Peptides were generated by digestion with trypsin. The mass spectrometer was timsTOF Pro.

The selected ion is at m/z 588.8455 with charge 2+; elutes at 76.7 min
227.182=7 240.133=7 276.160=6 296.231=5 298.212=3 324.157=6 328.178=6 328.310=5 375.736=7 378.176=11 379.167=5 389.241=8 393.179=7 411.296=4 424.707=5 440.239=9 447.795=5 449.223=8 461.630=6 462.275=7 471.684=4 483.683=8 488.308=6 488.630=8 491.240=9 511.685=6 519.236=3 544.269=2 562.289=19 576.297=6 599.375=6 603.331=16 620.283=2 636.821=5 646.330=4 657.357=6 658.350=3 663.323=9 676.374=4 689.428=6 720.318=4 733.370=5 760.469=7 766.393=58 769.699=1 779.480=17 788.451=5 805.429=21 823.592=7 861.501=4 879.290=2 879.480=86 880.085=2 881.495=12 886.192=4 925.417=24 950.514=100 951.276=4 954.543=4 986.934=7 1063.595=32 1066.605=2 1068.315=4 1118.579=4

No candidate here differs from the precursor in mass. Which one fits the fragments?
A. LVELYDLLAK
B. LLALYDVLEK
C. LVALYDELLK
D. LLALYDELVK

LLALYDVLEK, labeled B.

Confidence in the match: 0.99
Matched peaks: 276.160 [y2], 298.212 [b3], 389.241 [y3], 411.296 [b4], 440.239 [y7++], 488.308 [y4], 603.331 [y5], 766.393 [y6], 788.451 [b7], 879.480 [y7], 950.514 [y8], 1063.595 [y9]